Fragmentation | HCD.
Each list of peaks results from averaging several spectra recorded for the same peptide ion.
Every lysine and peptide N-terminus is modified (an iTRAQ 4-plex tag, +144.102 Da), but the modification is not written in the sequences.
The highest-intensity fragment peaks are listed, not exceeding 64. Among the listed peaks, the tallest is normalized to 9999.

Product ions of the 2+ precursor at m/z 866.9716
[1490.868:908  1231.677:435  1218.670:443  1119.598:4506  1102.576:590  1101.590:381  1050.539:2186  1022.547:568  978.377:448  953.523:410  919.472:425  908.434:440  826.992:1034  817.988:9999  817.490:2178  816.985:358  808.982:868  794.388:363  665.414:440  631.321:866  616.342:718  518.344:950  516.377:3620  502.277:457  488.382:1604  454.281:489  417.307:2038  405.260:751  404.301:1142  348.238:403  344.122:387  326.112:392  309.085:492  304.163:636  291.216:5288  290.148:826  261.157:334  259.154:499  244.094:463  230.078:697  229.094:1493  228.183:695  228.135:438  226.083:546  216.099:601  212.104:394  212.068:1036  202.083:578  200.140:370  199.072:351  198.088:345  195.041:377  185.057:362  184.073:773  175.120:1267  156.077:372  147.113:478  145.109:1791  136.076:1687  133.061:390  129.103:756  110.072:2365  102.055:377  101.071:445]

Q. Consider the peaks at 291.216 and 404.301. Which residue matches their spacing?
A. The residue mass of leucine or isoleucine (L/I) is 113.084, which matches the gap of 113.085.

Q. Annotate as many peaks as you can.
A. {"145.109": "whole tag", "184.073": "NS-H2O internal", "200.140": "NI-CO internal", "202.083": "NS internal", "228.135": "NI internal", "291.216": "y1", "404.301": "y2", "417.307": "b1", "488.382": "a2", "516.377": "b2", "518.344": "y3", "616.342": "b9-H3PO4²⁺", "665.414": "y4", "817.988": "prec-H3PO4²⁺", "953.523": "y7", "1022.547": "y8-H3PO4", "1119.598": "y9-H3PO4", "1218.670": "y10-H3PO4", "1231.677": "b9-H3PO4"}

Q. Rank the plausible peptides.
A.
1. KVPS(+79.97)NSSFNIK (0.85)
2. KVPSNSS(+79.97)FNIK (0.05)
The site of the modification is ambiguous.

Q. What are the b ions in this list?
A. b1 and b2.

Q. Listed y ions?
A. y1, y2, y3, y4 and y7.

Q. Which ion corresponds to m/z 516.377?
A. m/z 516.377 is labelled b2, which refers to the first 2 residues (KV), charge 1+.